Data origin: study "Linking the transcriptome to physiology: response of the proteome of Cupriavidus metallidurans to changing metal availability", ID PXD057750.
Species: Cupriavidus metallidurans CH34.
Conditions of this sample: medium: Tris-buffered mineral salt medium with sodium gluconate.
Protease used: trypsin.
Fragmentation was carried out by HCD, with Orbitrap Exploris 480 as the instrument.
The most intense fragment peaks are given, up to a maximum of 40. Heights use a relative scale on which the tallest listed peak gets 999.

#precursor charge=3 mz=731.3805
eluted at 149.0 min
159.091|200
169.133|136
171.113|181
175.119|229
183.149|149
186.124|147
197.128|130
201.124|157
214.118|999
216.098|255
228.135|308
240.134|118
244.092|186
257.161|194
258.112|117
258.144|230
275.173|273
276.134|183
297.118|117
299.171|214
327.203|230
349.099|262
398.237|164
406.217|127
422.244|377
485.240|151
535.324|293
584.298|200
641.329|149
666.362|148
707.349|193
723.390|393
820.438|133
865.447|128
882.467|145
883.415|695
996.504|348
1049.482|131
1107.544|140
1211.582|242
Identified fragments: b_2 214.118; y_7 883.415; y_6 723.390; y_3 422.244; y_8 996.504; NL internal 228.135; y_4 535.324; y_2 275.173; C[Carbamidomethyl]GM internal 349.099; SQ internal 216.098; y_10 1211.582; y_2-NH3 258.144; b_3 327.203; NLA internal 299.171; b_6 584.298; y_2-H2O 257.161; N[Deamidated]AG internal 244.092; FQ internal 276.134; GL internal 171.113; b_4 398.237; b_7 641.329; y_5 666.362; a_2 186.124; b_10 882.467; y_9-NH3 1107.544; b_10-NH3 865.447
Sequence: VNLAN[Deamidated]AGLGAVSQLC[Carbamidomethyl]GMLFQK
Match confidence: 95%
PTMs: deamidation on N5 and carbamidomethylation on C15
Formula: C95H158N26O29S2
Mass error: +3.1 ppm
Matched intensity: 77%
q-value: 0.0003
Protein's organism: Cupriavidus metallidurans